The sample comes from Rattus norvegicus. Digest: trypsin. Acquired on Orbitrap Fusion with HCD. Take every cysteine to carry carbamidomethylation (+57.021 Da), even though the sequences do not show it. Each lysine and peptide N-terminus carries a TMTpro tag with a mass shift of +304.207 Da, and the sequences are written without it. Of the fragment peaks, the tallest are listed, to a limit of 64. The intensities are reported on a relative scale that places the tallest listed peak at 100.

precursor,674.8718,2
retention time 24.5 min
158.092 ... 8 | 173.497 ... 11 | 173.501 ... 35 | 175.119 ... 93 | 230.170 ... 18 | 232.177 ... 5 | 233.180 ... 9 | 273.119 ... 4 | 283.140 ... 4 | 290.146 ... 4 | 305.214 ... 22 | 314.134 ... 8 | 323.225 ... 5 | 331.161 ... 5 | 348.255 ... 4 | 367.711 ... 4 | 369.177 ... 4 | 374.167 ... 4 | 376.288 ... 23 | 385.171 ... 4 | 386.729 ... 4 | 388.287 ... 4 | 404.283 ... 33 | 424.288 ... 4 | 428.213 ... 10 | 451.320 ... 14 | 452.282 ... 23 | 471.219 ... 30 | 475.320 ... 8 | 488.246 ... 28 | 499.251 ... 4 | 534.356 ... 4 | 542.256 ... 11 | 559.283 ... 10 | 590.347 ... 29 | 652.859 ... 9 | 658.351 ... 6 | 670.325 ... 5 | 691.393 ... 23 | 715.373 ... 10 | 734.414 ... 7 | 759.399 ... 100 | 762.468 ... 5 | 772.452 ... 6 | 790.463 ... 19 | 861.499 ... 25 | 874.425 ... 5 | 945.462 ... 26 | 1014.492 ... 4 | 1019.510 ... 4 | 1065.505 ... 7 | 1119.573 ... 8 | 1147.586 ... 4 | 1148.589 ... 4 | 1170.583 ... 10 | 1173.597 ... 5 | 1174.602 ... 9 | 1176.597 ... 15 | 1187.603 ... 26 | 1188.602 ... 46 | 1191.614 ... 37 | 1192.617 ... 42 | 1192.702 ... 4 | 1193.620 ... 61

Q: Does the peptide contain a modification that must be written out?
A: No, none to report.

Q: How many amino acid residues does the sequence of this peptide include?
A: Residue count: 10.

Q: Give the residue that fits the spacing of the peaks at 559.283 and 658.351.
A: gap=99.068; residue=valine (V); residue mass=99.068

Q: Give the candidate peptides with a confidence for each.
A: VADTVAPTDR
Estimated probability: 99%

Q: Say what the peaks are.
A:
175.119 → y1
290.146 → y2
488.246 → y4
559.283 → y5
658.351 → y6
759.399 → y7
874.425 → y8
945.462 → y9
404.283 → b1
475.320 → b2
590.347 → b3
691.393 → b4
790.463 → b5
861.499 → b6
158.092 → y1-NH3
273.119 → y2-NH3
374.167 → y3-NH3
471.219 → y4-NH3
542.256 → y5-NH3
772.452 → b5-H2O
376.288 → a1
762.468 → a5
314.134 → internal PTD
385.171 → internal APTD
305.214 → tag ion

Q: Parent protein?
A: Leucine-rich repeat and fibronectin type-III domain-containing protein 3 (Lrfn3, B0BNK7), residues 420 to 429.

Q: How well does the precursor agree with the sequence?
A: The calculated value is m/z 674.8732, and the resulting error is -2.1 ppm.

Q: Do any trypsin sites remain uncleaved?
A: None.